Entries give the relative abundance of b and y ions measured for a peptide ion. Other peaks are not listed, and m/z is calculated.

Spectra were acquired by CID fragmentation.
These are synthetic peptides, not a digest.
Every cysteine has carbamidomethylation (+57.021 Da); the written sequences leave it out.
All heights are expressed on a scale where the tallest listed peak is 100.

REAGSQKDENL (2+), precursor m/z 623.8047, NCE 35
246.145	6	y2
286.151	18	b2
309.658	1	y5++
357.188	19	b3
375.187	6	y3
379.201	2	b7++
414.210	14	b4
436.715	43	b8++
481.233	1	y9++
490.214	10	y4
501.242	76	b5
545.754	10	y10++
558.257	100	b10++
618.309	4	y5
629.300	40	b6
746.368	4	y6
757.395	73	b7
833.400	2	y7
872.422	56	b8
890.421	2	y8
961.458	10	y9
1001.465	34	b9
1090.501	2	y10

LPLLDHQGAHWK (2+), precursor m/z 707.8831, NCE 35
211.144	7	b2
324.228	26	b3
333.192	29	y2
409.232	12	b7++
432.217	7	y7++
437.312	10	b4
470.251	17	y3
473.261	2	b9++
489.731	8	y8++
541.791	46	b10++
546.273	20	y9++
552.339	58	b5
598.310	31	y5
602.815	42	y10++
634.830	79	b11++
651.341	98	y11++
689.398	83	b6
726.368	14	y6
817.457	20	b7
863.427	100	y7
874.478	8	b8
945.515	31	b9
978.454	64	y8
1082.574	63	b10
1091.538	39	y9
1204.622	22	y10
1268.653	10	b11
1301.675	3	y11

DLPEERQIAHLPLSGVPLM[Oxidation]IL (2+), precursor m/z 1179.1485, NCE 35
392.221	2	y3
584.256	2	b5
595.302	1	b10++
602.358	34	y5
651.844	2	b11++
701.427	2	y6
740.357	3	b6
758.448	2	y7
828.939	3	b15++
845.480	3	y8
868.416	3	b7
878.473	14	b16++
887.524	3	y16++
926.999	3	b17++
952.045	5	y17++
981.500	13	b8
983.541	9	b18++
1016.567	2	y18++
1052.537	18	b9
1055.617	57	y10
1057.059	31	b19++
1065.093	16	y19++
1113.601	22	b20++
1121.635	28	y20++
1168.701	3	y11
1189.596	17	b10
1302.680	100	b11
1305.760	12	y12
1376.797	8	y13
1399.733	1	b12
1489.881	2	y14
1512.817	10	b13
1599.849	3	b14
1656.870	3	b15
1755.939	44	b16